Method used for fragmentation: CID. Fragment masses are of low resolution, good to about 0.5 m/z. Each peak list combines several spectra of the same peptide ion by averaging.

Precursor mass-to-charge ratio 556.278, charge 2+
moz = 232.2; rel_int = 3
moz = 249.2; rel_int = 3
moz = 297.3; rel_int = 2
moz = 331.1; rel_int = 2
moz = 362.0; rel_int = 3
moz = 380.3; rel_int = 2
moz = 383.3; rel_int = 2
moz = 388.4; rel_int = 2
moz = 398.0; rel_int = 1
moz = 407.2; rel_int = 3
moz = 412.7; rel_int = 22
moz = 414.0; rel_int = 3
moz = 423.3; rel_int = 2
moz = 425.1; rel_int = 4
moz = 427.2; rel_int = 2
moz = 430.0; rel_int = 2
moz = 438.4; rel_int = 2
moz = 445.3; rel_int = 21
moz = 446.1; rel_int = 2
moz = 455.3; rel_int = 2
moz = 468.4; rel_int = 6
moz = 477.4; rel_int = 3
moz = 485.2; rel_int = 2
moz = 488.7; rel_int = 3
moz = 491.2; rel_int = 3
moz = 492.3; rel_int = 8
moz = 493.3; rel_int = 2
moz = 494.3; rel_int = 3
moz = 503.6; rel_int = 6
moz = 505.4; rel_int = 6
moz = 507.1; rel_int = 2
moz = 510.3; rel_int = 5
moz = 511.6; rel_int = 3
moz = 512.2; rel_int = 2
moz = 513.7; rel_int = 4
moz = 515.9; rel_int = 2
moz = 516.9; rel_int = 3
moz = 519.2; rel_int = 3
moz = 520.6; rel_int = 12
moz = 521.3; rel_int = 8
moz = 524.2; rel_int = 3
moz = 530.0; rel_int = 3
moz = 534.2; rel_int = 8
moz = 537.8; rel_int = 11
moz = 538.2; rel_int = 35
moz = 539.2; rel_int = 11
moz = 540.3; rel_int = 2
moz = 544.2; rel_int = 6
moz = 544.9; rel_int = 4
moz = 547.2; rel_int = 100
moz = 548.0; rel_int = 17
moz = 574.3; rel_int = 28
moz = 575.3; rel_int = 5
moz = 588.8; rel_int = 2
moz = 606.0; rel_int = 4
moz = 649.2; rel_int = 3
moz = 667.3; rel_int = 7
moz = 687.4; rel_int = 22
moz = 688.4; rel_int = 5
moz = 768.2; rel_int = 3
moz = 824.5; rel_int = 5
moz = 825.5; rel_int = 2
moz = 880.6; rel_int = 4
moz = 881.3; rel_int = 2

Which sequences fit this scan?
ASEHLEGGVGR [99%]

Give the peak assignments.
{"y2": 232.2, "b4-H2O": 407.2, "y8^2": 412.7, "b4": 425.1, "y5": 445.3, "y5+i": 446.1, "b5": 538.2, "b5+i": 539.2, "precursor-H2O^2": 547.2, "y6": 574.3, "y6+i": 575.3, "b6-H2O": 649.2, "b6": 667.3, "y7": 687.4, "y7+i": 688.4, "y8": 824.5, "y8+i": 825.5, "b9": 880.6}

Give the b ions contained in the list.
b4, b5, b6 and b9.